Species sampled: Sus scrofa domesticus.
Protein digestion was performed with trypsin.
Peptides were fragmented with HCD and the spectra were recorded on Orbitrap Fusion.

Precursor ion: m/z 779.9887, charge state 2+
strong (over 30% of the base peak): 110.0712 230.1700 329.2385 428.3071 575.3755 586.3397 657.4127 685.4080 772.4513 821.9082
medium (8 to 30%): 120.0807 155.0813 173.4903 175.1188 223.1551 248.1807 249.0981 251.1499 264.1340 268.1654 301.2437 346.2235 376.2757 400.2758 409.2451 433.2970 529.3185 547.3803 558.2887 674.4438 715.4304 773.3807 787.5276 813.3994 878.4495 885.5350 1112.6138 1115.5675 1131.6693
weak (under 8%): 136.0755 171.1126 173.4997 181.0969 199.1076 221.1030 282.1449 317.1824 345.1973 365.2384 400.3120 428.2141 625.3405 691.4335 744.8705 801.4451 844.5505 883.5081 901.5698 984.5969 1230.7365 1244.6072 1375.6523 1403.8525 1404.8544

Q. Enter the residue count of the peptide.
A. It has 12 residues.

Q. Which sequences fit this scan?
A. (tmt)-VVFVLGGPGAGK(tmt)
Match probability: 0.99
Other candidates: -

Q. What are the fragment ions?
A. 120.0807 imm(F); 230.1700 whole tag; 301.2437 a1; 329.2385 b1; 376.2757 y1; 400.3120 a2; 428.3071 b2; 433.2970 y2; 547.3803 a3; 575.3755 b3; 674.4438 b4; 715.4304 y6; 772.4513 y7; 787.5276 b5; 844.5505 b6; 885.5350 y8; 901.5698 b7; 984.5969 y9; 1131.6693 y10; 1230.7365 y11